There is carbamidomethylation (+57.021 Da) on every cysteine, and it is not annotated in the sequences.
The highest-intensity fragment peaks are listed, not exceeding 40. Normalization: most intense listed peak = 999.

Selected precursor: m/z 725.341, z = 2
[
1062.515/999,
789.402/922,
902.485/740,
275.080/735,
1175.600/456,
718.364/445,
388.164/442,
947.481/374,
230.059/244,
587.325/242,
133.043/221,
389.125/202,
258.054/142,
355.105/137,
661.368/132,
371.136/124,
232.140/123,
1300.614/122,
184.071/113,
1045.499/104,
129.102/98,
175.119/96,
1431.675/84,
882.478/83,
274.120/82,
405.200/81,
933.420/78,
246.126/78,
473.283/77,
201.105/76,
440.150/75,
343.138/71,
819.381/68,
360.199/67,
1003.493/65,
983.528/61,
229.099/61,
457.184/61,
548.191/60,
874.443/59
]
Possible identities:
#1 CNLCLAMNLQGR, probability 99%
Mods: only the fixed ones
Elemental formula: C57H100N20O18S3
Monoisotopic mass: 1448.6687 Da
Explained intensity: 72%
Bond coverage: 10 of 11
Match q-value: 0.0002
Order not shown by the fragments: C1-N2
Peak annotations:
[
1062.515/999 [y9],
789.402/922 [y7],
902.485/740 [y8],
275.080/735 [b2],
1175.600/456 [y10],
718.364/445 [y6],
388.164/442 [b3],
947.481/374 [?],
230.059/244 [?],
587.325/242 [y5],
133.043/221 [a1],
389.125/202 [?],
258.054/142 [b2-NH3],
355.105/137 [?],
661.368/132 [?],
371.136/124 [b3-NH3],
232.140/123 [y2],
1300.614/122 [?],
184.071/113 [?],
1045.499/104 [y9-NH3],
129.102/98 [?],
175.119/96 [y1],
1431.675/84 [?],
882.478/83 [?],
274.120/82 [int. LC],
405.200/81 [?],
933.420/78 [?],
246.126/78 [int. LC-CO],
473.283/77 [y4],
201.105/76 [?],
440.150/75 [?],
343.138/71 [?],
819.381/68 [?],
360.199/67 [y3],
1003.493/65 [?],
983.528/61 [?],
229.099/61 [?],
457.184/61 [?],
548.191/60 [b4],
874.443/59 [?]
]

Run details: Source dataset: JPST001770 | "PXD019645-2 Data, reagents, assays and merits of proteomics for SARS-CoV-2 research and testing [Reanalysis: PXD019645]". Cleavage enzyme: trypsin. The instrument used was Orbitrap Fusion Lumos.